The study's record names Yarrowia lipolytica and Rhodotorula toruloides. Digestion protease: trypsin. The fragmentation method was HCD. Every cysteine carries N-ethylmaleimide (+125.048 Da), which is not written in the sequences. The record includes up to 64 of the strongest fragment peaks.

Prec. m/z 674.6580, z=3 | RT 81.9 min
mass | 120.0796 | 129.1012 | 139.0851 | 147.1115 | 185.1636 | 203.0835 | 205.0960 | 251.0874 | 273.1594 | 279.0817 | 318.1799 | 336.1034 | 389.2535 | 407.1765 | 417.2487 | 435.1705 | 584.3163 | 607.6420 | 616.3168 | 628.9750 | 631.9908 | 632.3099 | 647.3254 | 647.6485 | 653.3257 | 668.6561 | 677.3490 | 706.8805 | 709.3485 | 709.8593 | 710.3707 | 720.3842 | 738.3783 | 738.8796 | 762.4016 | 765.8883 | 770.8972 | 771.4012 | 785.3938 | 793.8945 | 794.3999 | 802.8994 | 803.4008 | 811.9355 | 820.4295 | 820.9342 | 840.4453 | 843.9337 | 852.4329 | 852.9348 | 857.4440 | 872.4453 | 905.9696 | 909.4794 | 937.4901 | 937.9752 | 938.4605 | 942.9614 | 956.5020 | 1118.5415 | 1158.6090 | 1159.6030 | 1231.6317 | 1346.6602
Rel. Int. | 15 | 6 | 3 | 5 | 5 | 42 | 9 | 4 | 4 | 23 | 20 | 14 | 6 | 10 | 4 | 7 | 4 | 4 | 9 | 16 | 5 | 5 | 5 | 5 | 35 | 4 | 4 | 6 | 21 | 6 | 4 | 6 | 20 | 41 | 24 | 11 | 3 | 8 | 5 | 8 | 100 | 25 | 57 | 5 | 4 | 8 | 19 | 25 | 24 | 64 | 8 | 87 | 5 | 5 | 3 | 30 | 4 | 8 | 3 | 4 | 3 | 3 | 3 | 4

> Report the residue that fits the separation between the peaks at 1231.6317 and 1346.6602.
The spacing comes out at 115.0285. That corresponds to aspartate (D), residue mass 115.0269.

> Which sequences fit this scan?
{"M(ox)MGVGLADLFM(ox)RPYNFK": 0.85, "MM(ox)GVGLADLFM(ox)RPYNFK": 0.15}

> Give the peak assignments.
120.0796 [immonium F], 129.1012 [y1-H2O], 147.1115 [y1], 251.0874 [a2], 279.0817 [b2], 336.1034 [b3], 407.1765 [a4], 435.1705 [b4], 584.3163 [y9-CH4SO^2+], 616.3168 [y9^2+], 653.3257 [p-CH4SO^3+], 668.6561 [p-H2O^3+], 677.3490 [y11-CH4SO^2+], 709.3485 [y11^2+], 762.4016 [y13-CH4SO^2+], 765.8883 [y12^2+], 785.3938 [y13-H2O^2+], 794.3999 [y13^2+], 811.9355 [y14-CH4SO^2+], 840.4453 [y15-CH4SO^2+], 843.9337 [y14^2+], 872.4453 [y15^2+], 1118.5415 [y8], 1231.6317 [y9], 1346.6602 [y10]
Another precursor seems to contribute: FGIVEGLM(ox)TTVHATTATQK, charge 3, m/z 674.35; its peaks: 205.0960 [b2], 318.1799 [b3], 417.2487 [b4], 720.3842 [y7], 857.4440 [y8], 1158.6090 [y11]